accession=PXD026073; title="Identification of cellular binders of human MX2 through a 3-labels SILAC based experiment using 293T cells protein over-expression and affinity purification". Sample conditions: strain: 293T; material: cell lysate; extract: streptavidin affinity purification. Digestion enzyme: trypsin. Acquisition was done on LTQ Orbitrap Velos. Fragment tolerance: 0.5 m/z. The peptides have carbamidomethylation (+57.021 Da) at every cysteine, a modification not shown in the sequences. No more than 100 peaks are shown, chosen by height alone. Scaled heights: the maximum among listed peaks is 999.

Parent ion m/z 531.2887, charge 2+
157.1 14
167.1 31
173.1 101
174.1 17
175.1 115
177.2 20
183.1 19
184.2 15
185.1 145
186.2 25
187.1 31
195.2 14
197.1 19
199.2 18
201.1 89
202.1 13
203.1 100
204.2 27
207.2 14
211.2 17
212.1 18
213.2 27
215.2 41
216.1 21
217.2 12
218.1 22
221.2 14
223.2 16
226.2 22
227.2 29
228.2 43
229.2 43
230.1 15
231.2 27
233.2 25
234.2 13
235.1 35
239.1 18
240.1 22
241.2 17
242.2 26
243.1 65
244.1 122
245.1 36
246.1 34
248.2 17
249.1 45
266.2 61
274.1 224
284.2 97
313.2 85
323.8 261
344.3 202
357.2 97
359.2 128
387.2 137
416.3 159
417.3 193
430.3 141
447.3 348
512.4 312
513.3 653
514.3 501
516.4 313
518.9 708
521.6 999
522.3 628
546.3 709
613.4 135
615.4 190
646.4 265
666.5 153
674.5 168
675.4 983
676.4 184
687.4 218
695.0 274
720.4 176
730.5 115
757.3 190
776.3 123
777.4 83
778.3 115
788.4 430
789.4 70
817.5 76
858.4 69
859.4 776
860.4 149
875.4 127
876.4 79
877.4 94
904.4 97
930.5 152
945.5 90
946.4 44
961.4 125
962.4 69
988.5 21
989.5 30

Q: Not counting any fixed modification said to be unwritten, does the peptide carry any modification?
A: Modifications to report: none.

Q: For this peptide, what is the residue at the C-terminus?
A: R = arginine.

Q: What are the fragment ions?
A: 430.3 -> y3 +RVR, 675.4 -> y5 +NM, 788.4 -> y6 +L, 859.4 -> y7 +A, 930.5 -> y8 +A, 203.1 -> b2 +MA, 387.2 -> b4 +AL, 185.1 -> b2-H2O, 359.2 -> a4, 175.1 -> y1 or a2, 274.1 -> b3 or y2, 522.3 -> p-H2O^2, 676.4 -> y5+i, 789.4 -> y6+i, 860.4 -> y7+i

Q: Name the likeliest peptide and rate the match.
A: MAALNMRVR, probability 95%

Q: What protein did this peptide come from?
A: Isoform 5 of Myeloid differentiation primary response protein MyD88 (MYD88, Q99836-5), residues 1 to 9.

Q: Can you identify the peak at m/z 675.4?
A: The ion y5 gives the peak at m/z 675.4; it corresponds to the last 5 residues (NMRVR), charge 1+.